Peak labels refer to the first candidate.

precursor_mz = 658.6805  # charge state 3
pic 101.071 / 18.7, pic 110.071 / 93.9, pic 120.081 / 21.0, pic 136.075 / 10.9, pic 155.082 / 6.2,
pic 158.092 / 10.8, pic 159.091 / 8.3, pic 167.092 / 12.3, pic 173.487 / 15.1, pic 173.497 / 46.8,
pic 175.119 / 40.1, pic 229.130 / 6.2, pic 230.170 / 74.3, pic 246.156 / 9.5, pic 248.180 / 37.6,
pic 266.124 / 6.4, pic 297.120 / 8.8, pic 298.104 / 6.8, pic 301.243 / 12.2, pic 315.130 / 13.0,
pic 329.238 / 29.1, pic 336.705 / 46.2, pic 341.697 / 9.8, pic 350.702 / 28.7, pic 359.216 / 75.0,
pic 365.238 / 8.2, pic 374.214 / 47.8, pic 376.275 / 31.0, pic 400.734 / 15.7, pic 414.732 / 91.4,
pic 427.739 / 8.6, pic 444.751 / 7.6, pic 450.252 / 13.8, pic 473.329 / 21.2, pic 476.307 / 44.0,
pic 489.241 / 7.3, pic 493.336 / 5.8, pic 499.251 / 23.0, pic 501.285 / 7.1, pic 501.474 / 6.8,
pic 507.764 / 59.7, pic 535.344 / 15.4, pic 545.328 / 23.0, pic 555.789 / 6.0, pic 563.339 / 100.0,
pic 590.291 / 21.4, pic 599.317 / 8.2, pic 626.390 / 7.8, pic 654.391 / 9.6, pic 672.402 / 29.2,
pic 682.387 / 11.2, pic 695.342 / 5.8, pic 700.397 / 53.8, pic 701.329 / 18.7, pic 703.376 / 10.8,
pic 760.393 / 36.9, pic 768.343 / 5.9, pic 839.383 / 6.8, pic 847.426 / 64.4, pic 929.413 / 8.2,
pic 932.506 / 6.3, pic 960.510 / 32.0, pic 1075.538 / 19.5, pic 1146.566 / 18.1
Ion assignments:
175.119	y1 +R
246.156	y2 +A
374.214	y3 +Q
489.241	y4 +D
590.291	y5 +T
703.376	y6 +I
760.393	y7 +G
847.426	y8 +S
960.510	y9 +L
1075.538	y10 +D
1146.566	y11 +A
329.238	b1 +(+229.16)-V
476.307	b2 +F
563.339	b3 +S
700.397	b4 +H
350.702	b4 2+
414.732	b5 2+ +Q
450.252	b6 2+ +A
507.764	b7 2+ +D
158.092	y1-NH3
229.130	y2-NH3
545.328	b3-H2O
682.387	b4-H2O
341.697	b4-H2O 2+
499.251	b7-NH3 2+
555.789	b8-NH3 2+
301.243	a1
535.344	a3
672.402	a4
266.124	int(HQ)
315.130	int(QAD)
101.071	imm Q
110.071	imm H
120.081	imm F
230.170	cleaved tag
Peptide candidates:
1. (+229.16)-VFSHQADLSGITDQAR | 99%
Monoisotopic mass: 1973.0169 Da
Error: +1.4 ppm
Intensity explained: 70%
Measured neutral mass: 1973.020 Da

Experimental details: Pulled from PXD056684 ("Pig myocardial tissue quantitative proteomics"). The sample analysed here came from Sus scrofa domesticus. Sample conditions: strain: Large White; material: myocardial tissue. Enzymatic digestion was performed using trypsin. Recorded with HCD fragmentation (instrument: Orbitrap Fusion).